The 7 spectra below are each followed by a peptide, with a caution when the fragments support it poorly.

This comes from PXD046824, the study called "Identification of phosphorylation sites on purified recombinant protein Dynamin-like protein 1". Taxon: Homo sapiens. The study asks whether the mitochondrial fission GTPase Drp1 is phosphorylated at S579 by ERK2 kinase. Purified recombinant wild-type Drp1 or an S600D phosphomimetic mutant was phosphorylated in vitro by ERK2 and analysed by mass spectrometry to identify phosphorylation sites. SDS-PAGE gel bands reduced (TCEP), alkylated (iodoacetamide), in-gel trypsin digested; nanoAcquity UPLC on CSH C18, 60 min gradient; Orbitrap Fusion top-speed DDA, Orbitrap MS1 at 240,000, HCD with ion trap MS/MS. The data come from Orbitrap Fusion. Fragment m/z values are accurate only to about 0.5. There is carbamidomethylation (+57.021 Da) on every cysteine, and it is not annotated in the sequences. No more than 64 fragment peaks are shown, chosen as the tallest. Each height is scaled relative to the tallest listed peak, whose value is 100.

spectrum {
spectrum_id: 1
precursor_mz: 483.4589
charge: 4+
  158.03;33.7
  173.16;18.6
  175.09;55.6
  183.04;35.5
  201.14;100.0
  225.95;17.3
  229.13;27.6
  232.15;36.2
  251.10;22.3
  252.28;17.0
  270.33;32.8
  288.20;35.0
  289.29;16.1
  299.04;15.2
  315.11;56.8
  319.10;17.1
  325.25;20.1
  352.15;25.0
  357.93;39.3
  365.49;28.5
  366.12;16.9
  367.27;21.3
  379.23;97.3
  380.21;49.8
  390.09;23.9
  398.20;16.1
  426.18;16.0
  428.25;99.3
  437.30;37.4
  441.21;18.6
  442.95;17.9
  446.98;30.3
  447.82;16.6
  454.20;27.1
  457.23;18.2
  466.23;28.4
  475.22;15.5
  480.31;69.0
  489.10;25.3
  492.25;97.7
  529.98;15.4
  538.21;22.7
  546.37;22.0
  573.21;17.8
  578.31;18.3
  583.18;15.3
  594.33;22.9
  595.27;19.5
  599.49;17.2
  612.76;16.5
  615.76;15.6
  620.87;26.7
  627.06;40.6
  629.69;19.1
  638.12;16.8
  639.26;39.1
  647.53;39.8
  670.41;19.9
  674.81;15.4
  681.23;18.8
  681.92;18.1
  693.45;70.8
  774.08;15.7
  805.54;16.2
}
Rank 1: no peptide assigned

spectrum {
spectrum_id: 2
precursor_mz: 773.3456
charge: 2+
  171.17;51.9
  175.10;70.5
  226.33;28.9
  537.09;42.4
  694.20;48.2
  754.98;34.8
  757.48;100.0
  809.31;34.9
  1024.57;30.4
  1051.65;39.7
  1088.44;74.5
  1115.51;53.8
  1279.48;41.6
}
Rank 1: no confident match

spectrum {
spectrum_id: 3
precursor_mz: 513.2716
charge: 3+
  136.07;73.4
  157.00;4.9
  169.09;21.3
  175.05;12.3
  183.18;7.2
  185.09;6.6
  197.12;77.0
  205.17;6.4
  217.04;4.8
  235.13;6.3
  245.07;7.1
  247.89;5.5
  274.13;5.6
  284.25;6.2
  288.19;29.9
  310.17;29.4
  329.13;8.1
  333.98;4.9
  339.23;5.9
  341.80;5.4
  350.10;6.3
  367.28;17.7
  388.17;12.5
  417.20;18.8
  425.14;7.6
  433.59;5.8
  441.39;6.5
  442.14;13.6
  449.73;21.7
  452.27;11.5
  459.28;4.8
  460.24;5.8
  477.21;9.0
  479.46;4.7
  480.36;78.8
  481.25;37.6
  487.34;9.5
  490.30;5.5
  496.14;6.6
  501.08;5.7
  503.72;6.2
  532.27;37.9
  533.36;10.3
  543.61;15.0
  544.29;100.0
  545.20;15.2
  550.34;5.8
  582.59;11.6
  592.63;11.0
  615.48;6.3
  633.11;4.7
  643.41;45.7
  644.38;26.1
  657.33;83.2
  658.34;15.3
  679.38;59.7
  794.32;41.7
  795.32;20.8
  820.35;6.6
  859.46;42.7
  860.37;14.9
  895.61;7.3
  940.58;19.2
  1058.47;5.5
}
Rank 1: LS(+79.97)LALTSDIQQLR, 90% / LSLALT(+79.97)SDIQQLR, 5%
Too few site-determining ions to place the modification firmly.
Precursor error: +1.1 ppm
Assigned peaks, taking the likeliest candidate: y1 = 175.05; y2 = 288.19; y4 = 544.29; y5 = 657.33; y5(2+) = 329.13; y7 = 859.46; b6 = 679.38; b8(2+) = 441.39; y1-H2O = 157.00; b2-H3PO4 = 183.18; b4-H3PO4 = 367.28; a5 = 550.34; y4 isotope = 545.20; y5 isotope = 658.34; y7 isotope = 860.37

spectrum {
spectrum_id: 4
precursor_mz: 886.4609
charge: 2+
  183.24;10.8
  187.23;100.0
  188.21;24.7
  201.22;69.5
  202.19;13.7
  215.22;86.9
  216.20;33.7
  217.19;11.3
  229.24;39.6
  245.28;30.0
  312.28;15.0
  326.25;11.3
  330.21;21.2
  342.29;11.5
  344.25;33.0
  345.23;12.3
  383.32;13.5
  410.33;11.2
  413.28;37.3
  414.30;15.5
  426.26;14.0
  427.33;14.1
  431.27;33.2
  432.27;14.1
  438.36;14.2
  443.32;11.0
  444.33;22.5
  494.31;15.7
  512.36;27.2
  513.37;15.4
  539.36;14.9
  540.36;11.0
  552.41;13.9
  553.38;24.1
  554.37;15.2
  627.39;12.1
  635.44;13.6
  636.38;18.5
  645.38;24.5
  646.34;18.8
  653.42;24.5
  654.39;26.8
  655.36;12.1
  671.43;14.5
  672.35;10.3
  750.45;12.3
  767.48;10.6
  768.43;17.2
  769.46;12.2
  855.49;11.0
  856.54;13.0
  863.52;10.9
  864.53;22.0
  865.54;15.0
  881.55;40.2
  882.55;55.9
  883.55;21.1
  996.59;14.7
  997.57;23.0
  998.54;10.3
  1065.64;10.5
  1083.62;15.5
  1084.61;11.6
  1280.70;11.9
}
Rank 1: YVNVNSVNKVNVKS(+79.97)K, 95%
Precursor error: +2.4 ppm
Assigned peaks: y7 = 882.55; y8 = 996.59; y3-H3PO4 = 344.25; y4-H3PO4 = 443.32; y7-H2O = 864.53; y9-H3PO4 = 997.57; y7-H2O isotope = 865.54; y7 isotope = 883.55; y9-H3PO4 isotope = 998.54

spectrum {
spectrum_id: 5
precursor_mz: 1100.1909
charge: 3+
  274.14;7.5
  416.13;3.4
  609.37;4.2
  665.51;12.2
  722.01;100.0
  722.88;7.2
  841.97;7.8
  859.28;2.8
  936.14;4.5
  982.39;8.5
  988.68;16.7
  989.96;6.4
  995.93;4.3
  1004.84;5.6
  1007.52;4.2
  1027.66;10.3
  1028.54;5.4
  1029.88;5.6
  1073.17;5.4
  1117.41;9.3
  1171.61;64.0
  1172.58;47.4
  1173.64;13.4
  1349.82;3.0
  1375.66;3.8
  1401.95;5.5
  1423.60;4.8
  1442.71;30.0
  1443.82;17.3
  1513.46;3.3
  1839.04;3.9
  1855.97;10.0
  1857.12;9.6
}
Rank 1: no peptide assigned

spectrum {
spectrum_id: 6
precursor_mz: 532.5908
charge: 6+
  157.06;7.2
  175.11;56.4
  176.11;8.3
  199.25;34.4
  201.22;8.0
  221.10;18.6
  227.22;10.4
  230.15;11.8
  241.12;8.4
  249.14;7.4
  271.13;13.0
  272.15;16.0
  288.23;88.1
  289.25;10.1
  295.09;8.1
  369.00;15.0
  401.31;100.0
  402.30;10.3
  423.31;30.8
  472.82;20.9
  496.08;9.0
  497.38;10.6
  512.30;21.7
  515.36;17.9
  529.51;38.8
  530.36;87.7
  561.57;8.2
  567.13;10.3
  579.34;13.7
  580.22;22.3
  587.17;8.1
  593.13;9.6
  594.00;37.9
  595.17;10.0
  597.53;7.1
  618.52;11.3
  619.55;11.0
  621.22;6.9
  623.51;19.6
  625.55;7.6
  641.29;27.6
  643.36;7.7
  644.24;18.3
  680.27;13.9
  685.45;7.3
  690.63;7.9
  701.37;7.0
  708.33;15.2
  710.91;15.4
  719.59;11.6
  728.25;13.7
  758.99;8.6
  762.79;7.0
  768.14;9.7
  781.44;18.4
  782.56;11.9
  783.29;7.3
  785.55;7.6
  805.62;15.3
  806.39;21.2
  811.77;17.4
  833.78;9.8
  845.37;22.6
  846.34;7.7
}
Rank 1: unidentified

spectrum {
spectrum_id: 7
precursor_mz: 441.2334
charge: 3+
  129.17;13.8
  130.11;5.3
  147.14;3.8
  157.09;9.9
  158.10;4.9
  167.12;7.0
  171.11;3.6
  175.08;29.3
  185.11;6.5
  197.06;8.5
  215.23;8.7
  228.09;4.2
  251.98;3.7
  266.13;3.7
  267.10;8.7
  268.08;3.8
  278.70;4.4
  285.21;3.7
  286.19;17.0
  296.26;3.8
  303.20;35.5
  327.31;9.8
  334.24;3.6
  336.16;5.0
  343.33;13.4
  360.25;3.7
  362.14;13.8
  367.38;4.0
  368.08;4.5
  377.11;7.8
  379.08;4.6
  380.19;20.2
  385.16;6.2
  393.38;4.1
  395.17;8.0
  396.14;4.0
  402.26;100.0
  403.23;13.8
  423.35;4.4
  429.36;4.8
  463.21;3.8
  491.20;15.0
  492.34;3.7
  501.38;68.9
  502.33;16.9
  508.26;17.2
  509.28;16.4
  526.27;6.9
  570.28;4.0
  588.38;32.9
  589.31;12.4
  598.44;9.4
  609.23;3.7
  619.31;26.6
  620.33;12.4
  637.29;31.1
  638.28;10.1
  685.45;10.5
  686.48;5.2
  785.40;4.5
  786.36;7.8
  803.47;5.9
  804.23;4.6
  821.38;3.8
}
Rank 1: S(+79.97)DGPSIAIVVRK, 90% / SDGPS(+79.97)IAIVVRK, 10%
Too few site-determining ions to place the modification firmly.
Precursor error: -1.4 ppm
Assigned peaks, taking the likeliest candidate: y1 = 147.14; y2 = 303.20; y3 = 402.26; y4 = 501.38; y6 = 685.45; y6(2+) = 343.33; y7(3+) = 267.10; b6 = 637.29; b8 = 821.38; b11(2+) = 588.38; y1-H2O = 129.17; y2-H2O = 285.21; y2-NH3 = 286.19; b2-H3PO4 = 185.11; b8-H3PO4(2+) = 362.14; y3 isotope = 403.23; y4 isotope = 502.33; b6 isotope = 638.28; y6 isotope = 686.48